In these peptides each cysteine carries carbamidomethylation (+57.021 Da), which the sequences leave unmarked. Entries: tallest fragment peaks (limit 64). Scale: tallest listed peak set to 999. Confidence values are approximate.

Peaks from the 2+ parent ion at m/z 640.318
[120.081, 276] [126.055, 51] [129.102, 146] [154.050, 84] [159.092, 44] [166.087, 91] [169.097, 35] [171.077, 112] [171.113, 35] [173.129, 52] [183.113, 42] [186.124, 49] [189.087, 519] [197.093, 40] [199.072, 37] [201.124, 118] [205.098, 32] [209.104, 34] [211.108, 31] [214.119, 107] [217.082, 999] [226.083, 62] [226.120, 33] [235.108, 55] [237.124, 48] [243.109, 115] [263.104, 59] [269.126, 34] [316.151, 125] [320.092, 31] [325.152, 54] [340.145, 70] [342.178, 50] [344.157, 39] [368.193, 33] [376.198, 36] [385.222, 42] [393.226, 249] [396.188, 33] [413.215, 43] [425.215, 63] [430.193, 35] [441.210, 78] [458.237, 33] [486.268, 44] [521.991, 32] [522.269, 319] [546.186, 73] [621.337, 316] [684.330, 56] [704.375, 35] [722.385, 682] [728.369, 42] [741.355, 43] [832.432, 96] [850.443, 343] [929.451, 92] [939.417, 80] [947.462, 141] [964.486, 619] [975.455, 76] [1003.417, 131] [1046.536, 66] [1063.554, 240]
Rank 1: SEVNQTVERAF (99%)
Modified residues: none; Calculated mass: 1278.6204 Da; Explained intensity: 75%; Cleavages seen: 9 of 10; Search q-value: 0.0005; Taxon: Caenorhabditis elegans; Measured neutral mass: 1278.621 Da; Order not shown by the fragments: S1-E2
Annotated peaks: 217.08 b2, 722.39 y6, 964.49 y8, 189.09 a2, 850.44 y7, 522.27 y4, 621.34 y5, 120.08 immonium F, 393.23 y3, 1063.55 y9, 947.46 y8-NH3, 316.15 b3, 201.12 int. TV, 243.11 int. NQ, 214.12 int. VN, 832.43 y7-H2O, 166.09 y1, 1046.54 y9-NH3, 173.13 int. TV-CO, 342.18 int. VNQ, 186.12 int. VN-CO, 237.12 y2, 486.27 int. TVER, 183.11 int. TV-H2O, 385.22 int. VER, 344.16 int. NQT, 199.07 b2-H2O, 376.20 y3-NH3, 704.38 y6-H2O, 430.19 b4

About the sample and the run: The sample under study is from Caenorhabditis elegans. Meiotic nuclei isolated from young adults; anti-HA immunoprecipitation of SYP-4::HA, SDS-PAGE, in-gel trypsin or chymotrypsin digestion; nanoLC C18 (HSS T3) coupled to Orbitrap Fusion Lumos, positive mode, data-dependent MS/MS; Mascot search with phospho (STY). Conditions of this sample: strain: syp-4::ha(ie29); gfp::cosa-1(meIs8); genotype: HA-tagged SYP-4, GFP-tagged COSA-1; material: meiotic nuclei from germline; time: young adult (48 hours after L1); medium: peptone-enriched nematode growth medium with E. coli OP50; treatment: bait: anti-HA antibody (SYP-4::HA); extract: anti-HA immunoprecipitation, in-gel digestion. Digested with chymotrypsin.